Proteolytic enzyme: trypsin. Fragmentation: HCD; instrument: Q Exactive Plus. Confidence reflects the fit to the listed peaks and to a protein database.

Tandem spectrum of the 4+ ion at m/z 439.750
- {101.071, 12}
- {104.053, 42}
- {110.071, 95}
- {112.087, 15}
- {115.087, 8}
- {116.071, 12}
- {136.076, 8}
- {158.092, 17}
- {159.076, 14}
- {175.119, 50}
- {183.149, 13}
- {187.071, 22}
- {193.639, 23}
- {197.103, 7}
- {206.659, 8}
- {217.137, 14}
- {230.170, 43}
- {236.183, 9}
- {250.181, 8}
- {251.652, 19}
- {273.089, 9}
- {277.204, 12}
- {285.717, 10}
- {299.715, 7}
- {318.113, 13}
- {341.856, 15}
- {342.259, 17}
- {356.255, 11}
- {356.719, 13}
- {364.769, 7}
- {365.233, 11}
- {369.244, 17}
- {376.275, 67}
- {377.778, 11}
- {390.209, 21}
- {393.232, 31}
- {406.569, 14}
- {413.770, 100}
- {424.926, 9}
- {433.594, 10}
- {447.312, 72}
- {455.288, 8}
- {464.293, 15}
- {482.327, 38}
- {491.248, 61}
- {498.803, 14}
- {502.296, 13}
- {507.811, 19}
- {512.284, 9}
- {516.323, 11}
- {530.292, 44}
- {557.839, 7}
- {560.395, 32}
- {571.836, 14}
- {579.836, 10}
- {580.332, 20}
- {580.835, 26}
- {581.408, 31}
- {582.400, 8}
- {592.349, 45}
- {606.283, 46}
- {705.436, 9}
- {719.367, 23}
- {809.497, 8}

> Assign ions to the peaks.
110.07 is imm(H); 376.28 is y1; 592.35 is y3; 530.29 is b2; 230.17 is cleaved tag; 393.23 is b1; 502.30 is a2; 705.44 is y4; 512.28 is b2-H2O; 136.08 is imm(Y)

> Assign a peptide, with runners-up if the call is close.
1) [TMT6plex]-YHPLSSHLTDK[TMT6plex] (confidence 99%)

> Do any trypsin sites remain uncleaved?
Missed cleavages: none.

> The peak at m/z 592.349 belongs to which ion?
m/z 592.349 represents y3, namely the last 3 residues (TDK), charge 1+.